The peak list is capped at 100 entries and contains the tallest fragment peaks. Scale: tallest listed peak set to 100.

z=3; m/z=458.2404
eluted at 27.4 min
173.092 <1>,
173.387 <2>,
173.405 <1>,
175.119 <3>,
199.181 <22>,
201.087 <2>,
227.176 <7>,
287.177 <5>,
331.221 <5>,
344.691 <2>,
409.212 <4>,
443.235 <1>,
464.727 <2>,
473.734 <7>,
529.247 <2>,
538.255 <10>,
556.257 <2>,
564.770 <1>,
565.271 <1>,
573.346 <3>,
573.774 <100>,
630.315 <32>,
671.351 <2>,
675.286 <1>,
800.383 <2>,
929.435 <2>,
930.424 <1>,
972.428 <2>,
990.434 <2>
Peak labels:
y9^2+ 573.77
y10^2+ 630.32
a2 199.18
y8^2+ 538.26
y7^2+ 473.73
b2 227.18
y2 331.22
y4^2+ 287.18
y6^2+ 409.21
y1 175.12
y4 573.35
y7-17 929.44
internal-AE 201.09
y8-18^2+ 529.25
y5^2+ 344.69
y5-17 671.35
y7-18^2+ 464.73
y3-17 443.24
internal-AE-28 173.09
y9-18^2+ M+1 565.27
y9-18^2+ 564.77
Top hit: LLAEEEDIERR
Estimated confidence: high
Formula: C57H97N17O22 | Mass error: -0.0 ppm | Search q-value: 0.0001 | Protein: Small ribosomal subunit protein uS3 (rpsC, A0A0D8FWT4) | Organism: Ferrimicrobium acidiphilum

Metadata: This sample is of Ferrimicrobium acidiphilum DSM 19497 origin. Cells lysed in 1% SDS with sonication, reduced with TCEP, alkylated with iodoacetamide, chloroform-methanol precipitated, trypsin digested, SepPak cleaned, basic reverse phase fractionated into 12 fractions; nano C18 LC on Orbitrap Fusion, DDA HCD. Protease: trypsin. The spectra come from Orbitrap Fusion, and fragmentation was by HCD.